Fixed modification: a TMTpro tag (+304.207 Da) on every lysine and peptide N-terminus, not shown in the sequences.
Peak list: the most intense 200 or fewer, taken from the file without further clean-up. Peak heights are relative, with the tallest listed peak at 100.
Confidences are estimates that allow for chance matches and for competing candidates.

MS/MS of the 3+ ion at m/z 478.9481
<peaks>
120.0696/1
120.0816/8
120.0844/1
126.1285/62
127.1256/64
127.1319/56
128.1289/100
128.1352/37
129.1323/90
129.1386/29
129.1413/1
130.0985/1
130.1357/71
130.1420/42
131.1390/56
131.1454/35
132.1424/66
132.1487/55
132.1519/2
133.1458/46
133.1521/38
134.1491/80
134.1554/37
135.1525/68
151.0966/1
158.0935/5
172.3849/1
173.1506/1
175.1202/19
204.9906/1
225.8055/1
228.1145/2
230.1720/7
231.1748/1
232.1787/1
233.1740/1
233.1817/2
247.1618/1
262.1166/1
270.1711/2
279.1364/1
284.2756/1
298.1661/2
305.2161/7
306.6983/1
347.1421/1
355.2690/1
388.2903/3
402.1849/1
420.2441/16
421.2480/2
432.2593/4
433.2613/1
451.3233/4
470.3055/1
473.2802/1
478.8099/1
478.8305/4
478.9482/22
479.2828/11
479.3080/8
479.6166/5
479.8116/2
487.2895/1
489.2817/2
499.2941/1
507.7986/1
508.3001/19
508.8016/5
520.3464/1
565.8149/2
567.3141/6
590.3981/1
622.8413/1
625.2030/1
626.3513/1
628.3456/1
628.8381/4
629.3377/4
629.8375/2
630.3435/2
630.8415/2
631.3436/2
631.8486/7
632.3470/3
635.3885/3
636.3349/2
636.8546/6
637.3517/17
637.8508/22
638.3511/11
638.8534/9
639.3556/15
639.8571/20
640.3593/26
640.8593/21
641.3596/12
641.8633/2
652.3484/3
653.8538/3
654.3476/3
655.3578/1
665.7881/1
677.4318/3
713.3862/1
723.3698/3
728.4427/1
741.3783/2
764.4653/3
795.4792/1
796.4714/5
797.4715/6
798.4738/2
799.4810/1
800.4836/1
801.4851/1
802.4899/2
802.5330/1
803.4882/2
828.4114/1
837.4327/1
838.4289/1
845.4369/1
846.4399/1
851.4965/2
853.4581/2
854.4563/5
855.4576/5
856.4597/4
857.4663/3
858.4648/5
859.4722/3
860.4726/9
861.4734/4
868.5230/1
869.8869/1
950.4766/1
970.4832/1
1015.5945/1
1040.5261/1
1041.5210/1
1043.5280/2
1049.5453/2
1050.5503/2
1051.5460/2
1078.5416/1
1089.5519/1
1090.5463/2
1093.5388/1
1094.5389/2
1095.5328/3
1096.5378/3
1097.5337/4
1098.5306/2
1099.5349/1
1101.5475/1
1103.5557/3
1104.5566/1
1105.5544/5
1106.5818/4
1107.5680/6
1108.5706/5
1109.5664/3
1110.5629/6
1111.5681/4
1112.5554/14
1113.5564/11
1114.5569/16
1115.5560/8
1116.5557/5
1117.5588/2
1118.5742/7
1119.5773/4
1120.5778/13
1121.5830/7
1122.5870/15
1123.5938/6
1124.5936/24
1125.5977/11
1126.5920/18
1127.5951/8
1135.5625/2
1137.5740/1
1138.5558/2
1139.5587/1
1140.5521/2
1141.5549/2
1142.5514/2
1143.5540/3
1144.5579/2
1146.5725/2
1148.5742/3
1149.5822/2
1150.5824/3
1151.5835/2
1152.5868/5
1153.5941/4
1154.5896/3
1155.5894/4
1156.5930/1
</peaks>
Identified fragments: 175.1202 y1 +R, 868.5230 y5, 1015.5945 y6 +F, 508.3001 y6++, 420.2441 b1 +D, 567.3141 b2 +F, 654.3476 b3 +S, 741.3783 b4 +S, 828.4114 b5 +S, 158.0935 y1-NH3, 590.3981 y2-NH3, 677.4318 y3-NH3, 764.4653 y4-NH3, 851.4965 y5-NH3, 499.2941 y6-H2O++, 636.3349 b3-H2O, 723.3698 b4-H2O, 626.3513 a3, 713.3862 a4, 478.9482 precursor+++, 120.0816 immonium F, 305.2161 intact tag, 126.1285 reporter ion, 127.1256 reporter ion, 127.1319 reporter ion, 128.1289 reporter ion, 128.1352 reporter ion, 129.1323 reporter ion, 129.1386 reporter ion, 129.1413 reporter ion, 130.1357 reporter ion, 130.1420 reporter ion, 131.1390 reporter ion, 131.1454 reporter ion, 132.1424 reporter ion, 132.1487 reporter ion, 132.1519 reporter ion, 133.1458 reporter ion, 133.1521 reporter ion, 134.1491 reporter ion, 134.1554 reporter ion, 135.1525 reporter ion, 421.2480 b1 M+1, 479.2828 precursor+++ M+1, 479.6166 precursor+++ M+2, 508.8016 y6++ M+1
Best candidate: DFSSSKR
Match probability: 99%
Mods: only the fixed ones
Formula: C50[13C]14H105N13[15N]4O19
Share of listed intensity explained: 65%
Bond coverage: 6 of 6
Protein: Syntaxin-binding protein 1 (Stxbp1, O08599)
Species: Mus musculus
Precursor neutral mass: 1433.822 Da

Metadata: Species sampled: Mus musculus. Experimental condition: run type: fraction series; material: hippocampus; fraction: 1. Cleavage enzyme: trypsin. For these measurements the instrument was Orbitrap Exploris 480 and fragmentation was done by HCD.